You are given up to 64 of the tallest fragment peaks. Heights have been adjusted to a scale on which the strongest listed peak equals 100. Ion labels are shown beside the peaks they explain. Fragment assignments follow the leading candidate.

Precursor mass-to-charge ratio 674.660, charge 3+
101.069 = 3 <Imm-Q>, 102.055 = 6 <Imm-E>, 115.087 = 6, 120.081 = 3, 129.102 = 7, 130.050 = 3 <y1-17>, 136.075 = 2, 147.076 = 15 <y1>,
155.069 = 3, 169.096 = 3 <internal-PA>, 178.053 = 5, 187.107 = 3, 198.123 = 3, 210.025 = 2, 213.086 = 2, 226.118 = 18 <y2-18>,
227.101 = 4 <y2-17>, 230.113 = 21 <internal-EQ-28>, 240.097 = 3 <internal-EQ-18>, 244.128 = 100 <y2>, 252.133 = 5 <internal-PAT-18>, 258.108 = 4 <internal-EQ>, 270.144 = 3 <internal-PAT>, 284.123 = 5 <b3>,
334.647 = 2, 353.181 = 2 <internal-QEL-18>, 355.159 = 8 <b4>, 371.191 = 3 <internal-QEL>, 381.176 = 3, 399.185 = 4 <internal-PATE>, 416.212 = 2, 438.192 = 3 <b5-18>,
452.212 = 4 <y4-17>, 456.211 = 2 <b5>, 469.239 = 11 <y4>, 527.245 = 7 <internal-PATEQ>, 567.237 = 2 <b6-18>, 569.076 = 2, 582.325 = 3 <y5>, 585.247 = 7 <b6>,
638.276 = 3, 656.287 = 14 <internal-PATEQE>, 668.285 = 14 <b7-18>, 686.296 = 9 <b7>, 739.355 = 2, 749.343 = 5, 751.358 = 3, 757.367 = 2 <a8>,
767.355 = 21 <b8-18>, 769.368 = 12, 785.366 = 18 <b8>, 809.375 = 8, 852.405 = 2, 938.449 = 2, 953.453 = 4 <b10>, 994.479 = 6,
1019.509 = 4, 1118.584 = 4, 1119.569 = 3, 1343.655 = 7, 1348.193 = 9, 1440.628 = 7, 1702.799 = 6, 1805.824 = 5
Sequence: PGEATETVPATEQELPQPQ
ID confidence: 0.99
Alternative assignments: none in contention
Formula: C86H136N22O34
Calculated monoisotopic mass: 2020.9589 Da
Matched intensity: 72%
Cleavages seen: 11 of 18
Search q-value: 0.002
Precursor neutral mass: 2020.958 Da

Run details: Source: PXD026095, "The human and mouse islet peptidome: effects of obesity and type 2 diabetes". Species in the dataset: Homo sapiens and Mus musculus. The spectra come from peptides that were not subjected to protease digestion. MS used: Q Exactive.